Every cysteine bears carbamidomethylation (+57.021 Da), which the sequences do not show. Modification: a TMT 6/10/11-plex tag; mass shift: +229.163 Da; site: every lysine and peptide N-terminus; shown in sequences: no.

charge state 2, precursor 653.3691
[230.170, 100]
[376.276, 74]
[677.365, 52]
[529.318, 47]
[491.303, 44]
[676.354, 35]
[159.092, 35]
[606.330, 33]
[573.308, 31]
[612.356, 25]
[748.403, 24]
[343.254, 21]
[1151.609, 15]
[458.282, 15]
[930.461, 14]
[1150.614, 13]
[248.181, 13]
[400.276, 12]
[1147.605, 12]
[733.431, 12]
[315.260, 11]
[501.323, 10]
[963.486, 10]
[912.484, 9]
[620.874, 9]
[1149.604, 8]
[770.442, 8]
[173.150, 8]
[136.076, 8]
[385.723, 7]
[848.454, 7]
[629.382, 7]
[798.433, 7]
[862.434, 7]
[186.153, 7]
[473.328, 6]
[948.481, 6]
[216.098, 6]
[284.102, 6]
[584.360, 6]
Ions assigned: y1 (376.28) | y2 (491.30) | y4 (733.43) | y5 (848.45) | y6 (963.49) | b1 (343.25) | b2 (458.28) | b3 (573.31) | b6 (930.46) | a1 (315.26) | whole tag (230.17)
Best candidate: IDDLEDK
Confidence: very high
Could also be: none
Mods: only the fixed ones; Chemical formula: C51[13C]8H98N10[15N]2O20; Calculated monoisotopic mass: 1304.7229 Da; Precursor error: +0.5 ppm; Explained intensity: 43%; Backbone bonds with an ion: 5 of 6; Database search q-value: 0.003; Protein: Isoform 2 of Tropomyosin alpha-3 chain (TPM3, P06753-2); Residues: 217-223; Taxon: Homo sapiens; Observed mass: 1304.724 Da; Order not shown by the fragments: L4-E5

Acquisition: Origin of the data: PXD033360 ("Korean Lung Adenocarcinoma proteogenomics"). The origin of the sample is Homo sapiens. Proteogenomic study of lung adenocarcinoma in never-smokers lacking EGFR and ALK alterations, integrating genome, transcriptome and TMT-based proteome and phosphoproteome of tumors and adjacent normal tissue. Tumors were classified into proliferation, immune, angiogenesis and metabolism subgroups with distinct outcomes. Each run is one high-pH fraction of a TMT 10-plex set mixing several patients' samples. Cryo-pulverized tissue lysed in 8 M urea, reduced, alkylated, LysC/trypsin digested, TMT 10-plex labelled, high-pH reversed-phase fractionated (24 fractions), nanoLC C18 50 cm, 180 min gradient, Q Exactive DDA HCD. The sample: material: lung tissue; clinical group: never-smoker lung adenocarcinoma without EGFR or ALK alteration; extract: tryptic peptides, high-pH reversed-phase fraction, global proteome; fraction: 12. Protease used: trypsin. The measurements used Q Exactive as the mass spectrometer and HCD for fragmentation.